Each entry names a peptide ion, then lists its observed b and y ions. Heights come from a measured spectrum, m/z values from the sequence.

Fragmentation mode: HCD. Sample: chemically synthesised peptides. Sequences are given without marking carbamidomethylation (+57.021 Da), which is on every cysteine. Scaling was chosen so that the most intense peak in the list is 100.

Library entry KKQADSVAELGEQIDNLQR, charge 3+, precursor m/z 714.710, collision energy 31
<peaks>
129.10 / 17 "b2++"
175.12 / 28 "y1"
257.20 / 3 "b2"
303.18 / 18 "y2"
379.21 / 2 "b7++"
385.26 / 3 "b3"
414.73 / 3 "b8++"
416.26 / 8 "y3"
443.74 / 5 "y7++"
479.25 / 17 "b9++"
530.30 / 29 "y4"
535.80 / 10 "b10++"
564.31 / 6 "b11++"
571.32 / 7 "b5"
593.31 / 4 "y10++"
628.83 / 7 "b12++"
645.33 / 100 "y5"
692.86 / 9 "b13++"
693.35 / 5 "y12++"
749.40 / 5 "b14++"
757.42 / 13 "b7"
758.42 / 58 "y6"
828.46 / 11 "b8"
886.47 / 35 "y7"
957.50 / 28 "b9"
1015.52 / 18 "y8"
1072.54 / 54 "y9"
1127.61 / 9 "b11"
1185.62 / 12 "y10"
1256.65 / 7 "b12"
1314.66 / 3 "y11"
1384.71 / 3 "b13"
</peaks>

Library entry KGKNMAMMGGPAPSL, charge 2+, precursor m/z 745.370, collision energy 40
<peaks>
132.10 / 12 "y1"
186.12 / 6 "b2"
219.13 / 57 "y2"
314.22 / 8 "b3"
316.19 / 100 "y3"
387.22 / 3 "y4"
428.26 / 5 "b4"
484.28 / 2 "y5"
541.30 / 2 "y6"
552.26 / 2 "b11++"
559.30 / 6 "b5"
630.34 / 9 "b6"
636.31 / 2 "b13++"
761.38 / 8 "b7"
892.42 / 7 "b8"
931.44 / 2 "y10"
949.44 / 4 "b9"
1006.46 / 19 "b10"
1103.52 / 2 "b11"
1174.55 / 10 "b12"
</peaks>

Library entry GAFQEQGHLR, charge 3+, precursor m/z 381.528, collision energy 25
<peaks>
129.07 / 40 "b2"
175.12 / 17 "y1"
213.13 / 5 "y3++"
241.65 / 5 "y4++"
276.13 / 48 "b3"
288.20 / 19 "y2"
305.67 / 6 "y5++"
370.20 / 25 "y6++"
425.26 / 10 "y3"
434.23 / 49 "y7++"
482.28 / 41 "y4"
507.76 / 100 "y8++"
610.34 / 32 "y5"
739.38 / 60 "y6"
867.44 / 3 "y7"
</peaks>

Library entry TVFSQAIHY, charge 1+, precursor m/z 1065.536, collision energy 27
<peaks>
201.12 / 7 "b2"
319.14 / 100 "y2"
348.19 / 10 "b3"
432.22 / 33 "y3"
503.26 / 24 "y4"
563.28 / 12 "b5"
631.32 / 8 "y5"
634.32 / 74 "b6"
718.35 / 17 "y6"
747.40 / 23 "b7"
865.42 / 31 "y7"
884.46 / 69 "b8"
</peaks>

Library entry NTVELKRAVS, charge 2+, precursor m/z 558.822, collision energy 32
<peaks>
216.10 / 39 "b2"
315.17 / 19 "b3"
337.22 / 6 "y6++"
401.74 / 8 "y7++"
432.26 / 40 "y4"
444.21 / 19 "b4"
451.28 / 21 "y8++"
501.80 / 20 "y9++"
560.35 / 42 "y5"
673.44 / 41 "y6"
802.48 / 100 "y7"
901.55 / 54 "y8"
</peaks>